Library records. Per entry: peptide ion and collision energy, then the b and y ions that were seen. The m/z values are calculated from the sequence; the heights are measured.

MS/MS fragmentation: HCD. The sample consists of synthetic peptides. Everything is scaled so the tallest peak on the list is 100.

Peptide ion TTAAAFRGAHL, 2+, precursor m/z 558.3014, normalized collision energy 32
132.102 8 y1
203.103 33 b2
269.161 21 y2
274.140 13 b3
340.198 1 y3
345.177 8 b4
386.217 3 y7 2+
397.219 5 y4
416.214 2 b5
421.735 12 y8 2+
424.225 1 b9 2+
457.254 43 y9 2+
492.754 25 b10 2+
507.778 31 y10 2+
553.320 7 y5
700.389 29 y6
719.383 3 b7
771.426 52 y7
776.405 2 b8
842.463 63 y8
847.442 40 b9
913.500 100 y9
1014.548 6 y10

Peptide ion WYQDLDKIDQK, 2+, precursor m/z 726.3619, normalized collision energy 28
147.113 28 y1
275.171 92 y2
350.150 54 b2
390.198 38 y3
478.208 21 b3
503.282 20 y4
551.791 54 y9 2+
593.235 15 b4
631.377 42 y5
633.322 82 y10 2+
706.320 9 b5
746.404 38 y6
821.346 14 b6
859.488 33 y7
949.441 6 b7
974.515 87 y8
1062.526 20 b8
1102.574 100 y9
1177.552 90 b9
1265.637 28 y10
1305.611 15 b10

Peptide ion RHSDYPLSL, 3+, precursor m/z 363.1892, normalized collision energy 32
110.071 9 immonium H
132.102 33 y1
147.587 3 b2 2+
219.134 15 y2
248.617 28 b4 2+
294.167 5 b2
330.148 10 b5 2+
378.675 9 b6 2+
496.226 100 b4
659.290 86 b5

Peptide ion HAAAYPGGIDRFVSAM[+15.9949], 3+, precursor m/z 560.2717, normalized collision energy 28
166.053 100 y1
209.103 40 b2
237.090 25 y2
280.140 10 b3
306.150 3 b6 2+
324.122 17 y3
334.661 5 b7 2+
351.178 25 b4
363.172 2 b8 2+
514.241 59 b5
555.278 7 b11 2+
583.287 10 y11 2+
628.812 18 b12 2+
668.315 4 b7
678.346 28 b13 2+
721.862 27 b14 2+
725.337 17 b8
726.360 8 y6
757.381 24 b15 2+
841.387 16 y7
954.471 2 y8
1011.493 7 y9
1068.514 10 y10
1109.549 1 b11
1165.567 2 y11

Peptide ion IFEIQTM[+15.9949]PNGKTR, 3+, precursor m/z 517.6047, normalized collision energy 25
175.119 1 y1
261.160 25 b2
276.167 1 y2
336.693 4 y6 2+
390.202 13 b3
404.262 1 y3
410.211 2 y7 2+
460.735 12 y8 2+
461.283 1 y4
503.286 2 b4
524.764 21 y9 2+
575.326 1 y5
581.306 40 y10 2+
631.345 1 b5
638.324 1 b11 2+
645.827 100 y11 2+
672.379 19 y6
719.361 52 y12 2+
732.393 1 b6
819.414 3 y7
920.462 5 y8
1048.520 2 y9

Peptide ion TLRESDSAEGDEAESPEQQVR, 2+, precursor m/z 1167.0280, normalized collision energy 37
175.119 45 y1
215.139 12 b2
371.240 17 b3
500.283 7 b4
530.305 28 y4
702.342 100 b6
756.400 26 y6
843.432 50 y7
972.474 8 y8
989.453 23 b9
1043.512 24 y9
1161.502 57 b11
1172.554 63 y10
1290.544 10 b12
1344.603 23 y12
1361.582 6 b13
1473.645 9 y13
1490.624 15 b14
1544.682 9 y14
1577.656 13 b15
1631.714 37 y15
1803.751 8 b17
1833.773 8 y17

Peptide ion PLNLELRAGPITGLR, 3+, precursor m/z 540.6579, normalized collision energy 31
175.119 4 y1
211.144 12 b2
325.187 6 b3
446.272 2 y4
470.788 1 y9 2+
527.330 13 y10 2+
591.851 12 y11 2+
648.393 14 y12 2+
705.415 100 y13 2+
713.430 1 y7
761.957 44 y14 2+
784.468 2 y8

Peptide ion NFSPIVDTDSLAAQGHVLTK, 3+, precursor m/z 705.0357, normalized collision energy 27
147.113 7 y1
248.160 5 y2
262.119 64 b2
349.151 26 b3
361.245 13 y3
460.313 4 y4
654.393 12 y6
670.862 4 y13 2+
728.376 22 y14 2+
777.910 33 y15 2+
834.452 5 y16 2+
853.489 27 y8
882.978 100 y17 2+
924.526 25 y9
926.494 62 y18 2+
933.473 15 b18 2+
1455.744 14 y14
1554.812 5 y15

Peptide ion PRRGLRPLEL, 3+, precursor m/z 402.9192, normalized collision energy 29
132.102 100 y1
205.635 18 b3 2+
234.146 4 b4 2+
254.161 7 b2
368.738 13 b6 2+
471.281 11 y4
473.806 8 b8 2+
477.298 12 y8 2+
538.328 26 b9 2+
740.466 9 y6
797.488 20 y7

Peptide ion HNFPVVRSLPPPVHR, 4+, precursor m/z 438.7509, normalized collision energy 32
156.593 1 y2 2+
175.119 12 y1
248.619 3 b4 2+
252.109 9 b2
254.653 1 y4 2+
284.161 1 b7 3+
298.153 1 b5 2+
303.180 3 y5 2+
312.178 12 y2
313.172 3 b8 3+
350.866 1 b9 3+
351.706 1 y6 2+
399.178 10 b3
411.246 15 y3
425.738 2 b7 2+
469.254 23 b8 2+
496.230 2 b4
508.299 61 y4
525.796 100 b9 2+
574.322 4 b10 2+
605.352 13 y5
628.883 1 y11 2+
677.409 3 y12 2+
702.405 2 y6
937.500 1 b8
1050.584 1 b9